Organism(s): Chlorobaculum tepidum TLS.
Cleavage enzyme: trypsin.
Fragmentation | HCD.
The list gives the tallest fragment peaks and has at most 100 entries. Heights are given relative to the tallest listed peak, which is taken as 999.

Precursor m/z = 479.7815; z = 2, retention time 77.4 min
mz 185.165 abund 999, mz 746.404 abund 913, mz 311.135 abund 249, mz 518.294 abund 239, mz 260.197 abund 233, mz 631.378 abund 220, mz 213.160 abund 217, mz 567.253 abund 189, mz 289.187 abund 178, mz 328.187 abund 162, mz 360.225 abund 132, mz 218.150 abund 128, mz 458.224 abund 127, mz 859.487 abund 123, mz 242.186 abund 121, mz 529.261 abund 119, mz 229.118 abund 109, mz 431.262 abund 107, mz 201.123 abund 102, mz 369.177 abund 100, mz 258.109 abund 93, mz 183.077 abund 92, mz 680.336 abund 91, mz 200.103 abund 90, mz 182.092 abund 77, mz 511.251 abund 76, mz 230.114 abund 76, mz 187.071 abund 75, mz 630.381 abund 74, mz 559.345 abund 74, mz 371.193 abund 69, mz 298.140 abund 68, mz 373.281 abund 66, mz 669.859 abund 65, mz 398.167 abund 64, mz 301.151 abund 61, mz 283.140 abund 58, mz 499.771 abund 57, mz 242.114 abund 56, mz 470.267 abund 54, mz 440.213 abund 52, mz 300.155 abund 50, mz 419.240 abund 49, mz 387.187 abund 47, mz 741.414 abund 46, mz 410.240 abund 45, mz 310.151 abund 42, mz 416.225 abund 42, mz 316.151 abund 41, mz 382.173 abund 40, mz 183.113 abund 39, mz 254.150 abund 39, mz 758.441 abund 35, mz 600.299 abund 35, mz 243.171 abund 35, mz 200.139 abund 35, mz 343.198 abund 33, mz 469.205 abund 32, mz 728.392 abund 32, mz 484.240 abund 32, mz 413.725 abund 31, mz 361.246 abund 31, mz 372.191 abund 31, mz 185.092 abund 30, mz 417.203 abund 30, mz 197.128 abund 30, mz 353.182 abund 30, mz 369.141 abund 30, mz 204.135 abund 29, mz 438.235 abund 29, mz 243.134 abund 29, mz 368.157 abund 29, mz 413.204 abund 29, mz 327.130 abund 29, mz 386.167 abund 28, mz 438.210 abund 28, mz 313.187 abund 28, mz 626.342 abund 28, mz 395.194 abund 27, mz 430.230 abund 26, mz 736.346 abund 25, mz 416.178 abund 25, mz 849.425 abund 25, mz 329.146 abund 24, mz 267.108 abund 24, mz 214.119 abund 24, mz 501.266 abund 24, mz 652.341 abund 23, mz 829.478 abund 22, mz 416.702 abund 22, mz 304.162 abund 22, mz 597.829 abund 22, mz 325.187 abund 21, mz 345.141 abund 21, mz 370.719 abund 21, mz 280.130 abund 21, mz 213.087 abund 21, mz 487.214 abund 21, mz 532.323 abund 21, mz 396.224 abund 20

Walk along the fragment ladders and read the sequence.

Precursor: m/z 479.7815; charge: 2+; neutral mass: 957.548 Da.

Here is the y series, read from the C-terminus and starting from water plus a proton (19.018):
y2 218.150: +199.132 = perhaps A + K (order unknown)
y3 289.187: +71.037 = A
y4 360.225: +71.038 = A
y5 431.262: +71.037 = A
y6 518.294: +87.032 = S
y7 631.378: +113.084 = L/I
y8 746.404: +115.026 = D
y9 859.487: +113.083 = L/I
Intact peptide (MH+) less the final y ion: 99.07 = V

From the N-terminus, the b series, with one proton (1.007) as its origin:
b2 213.160: +212.153 = perhaps L/I + V (order unknown)
b3 328.187: +115.027 = D
b 741.414: +413.227 = a gap that this step does not resolve
The whole peptide (MH+ - H2O) lies 199.13 above the last b ion, matching perhaps A + K (order unknown)

From these steps alone: VLDLSAAA<199.132>. L stands for leucine or isoleucine, which have the same mass.

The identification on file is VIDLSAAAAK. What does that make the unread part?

AK accounts for the 199.132 gap (calc. 199.132).
Peptide mass: 957.549 Da (calculated).

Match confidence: 99%
Peak labels: y2 at 218.150, y3 at 289.187, y4 at 360.225, y5 at 431.262, y6 at 518.294, y7 at 631.378, y8 at 746.404, y9 at 859.487, b2 at 213.160, b3 at 328.187, b8 at 741.414, y2-H2O at 200.139, y2-NH3 at 201.123, y4-NH3 at 343.198, y6-NH3 at 501.266, y8-H2O at 728.392, a2 at 185.165, internal AAA at 214.119, internal ID at 229.118, internal SAA at 230.114, internal DLS-H2O at 298.140, internal SAAA at 301.151, internal DLS at 316.151, internal DLSA at 387.187
Probable co-eluting peptide: QAQAGELKL (2+), giving b2 at 200.103, y2 at 260.197, y3 at 373.281, y5 at 559.345, y6 at 630.381, y7 at 758.441, y8 at 829.478